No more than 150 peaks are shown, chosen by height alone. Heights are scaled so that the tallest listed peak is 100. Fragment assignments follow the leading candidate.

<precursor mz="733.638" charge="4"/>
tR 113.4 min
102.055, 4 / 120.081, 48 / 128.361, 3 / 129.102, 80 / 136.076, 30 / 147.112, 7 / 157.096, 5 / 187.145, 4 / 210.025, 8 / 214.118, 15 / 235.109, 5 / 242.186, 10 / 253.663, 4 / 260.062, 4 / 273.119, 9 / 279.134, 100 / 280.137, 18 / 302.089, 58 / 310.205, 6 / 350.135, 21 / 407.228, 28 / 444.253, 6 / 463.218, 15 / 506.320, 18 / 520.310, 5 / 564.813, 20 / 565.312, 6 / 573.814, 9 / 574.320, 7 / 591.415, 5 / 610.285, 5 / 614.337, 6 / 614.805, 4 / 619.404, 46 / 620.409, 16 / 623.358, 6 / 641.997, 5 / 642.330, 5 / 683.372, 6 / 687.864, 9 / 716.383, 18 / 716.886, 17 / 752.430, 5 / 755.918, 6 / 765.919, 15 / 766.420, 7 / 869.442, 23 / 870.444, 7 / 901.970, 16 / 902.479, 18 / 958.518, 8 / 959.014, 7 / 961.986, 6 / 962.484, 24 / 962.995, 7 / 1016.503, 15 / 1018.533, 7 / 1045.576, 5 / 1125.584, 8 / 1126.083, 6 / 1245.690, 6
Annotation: 279.134: y2 | 407.228: y3 | 520.310: y4 | 683.372: y5 | 869.442: y7 | 1016.503: y8 | 506.320: b4 | 253.663: b4^2 | 619.404: b5 | 310.205: b5^2 | 1045.576: b9 | 573.814: b10^2 | 1245.690: b11 | 623.358: b11^2 | 687.864: b12^2 | 716.383: b13^2 | 765.919: b14^2 | 901.970: b17^2 | 958.518: b18^2 | 120.081: b2-NH3^2 | 564.813: b10-H2O^2 | 614.337: b11-H2O^2 | 129.102: internal GV-CO | 157.096: internal GV | 235.109: internal AY | 242.186: internal LK | 273.119: internal TGN | 350.135: internal DAY | 463.218: internal DAYL | 102.055: immonium E | 136.076: immonium Y | 280.137: y2+i | 565.312: b10-H2O^2+i | 574.320: b10^2+i | 620.409: b5+i | 716.886: b13^2+i | 766.420: b14^2+i | 870.444: y7+i | 902.479: b17^2+i | 959.014: b18^2+i
Sequence: RVHILPVDDTVEGVTGNLFDAYLKPY
Probability: 99%
Competing matches: none close
Formula: C135H207N33O40
Monoisotopic mass: 2930.5178 Da
Share of listed intensity explained: 78%
Cleavages seen: 15 of 25
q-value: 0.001
Neutral mass: 2930.523 Da
Cleavage: one end was not made by the enzyme
Stretches of unproven order: R1-I4, P6-D9, T15-N17, D20-A21, P25-Y26

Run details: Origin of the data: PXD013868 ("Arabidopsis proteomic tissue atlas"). The sample was obtained from Arabidopsis thaliana. The sample: strain: Columbia-0; genotype: wild type. Protease for the digest: trypsin. The fragmentation method was HCD, and the measurements were made on Q Exactive HF.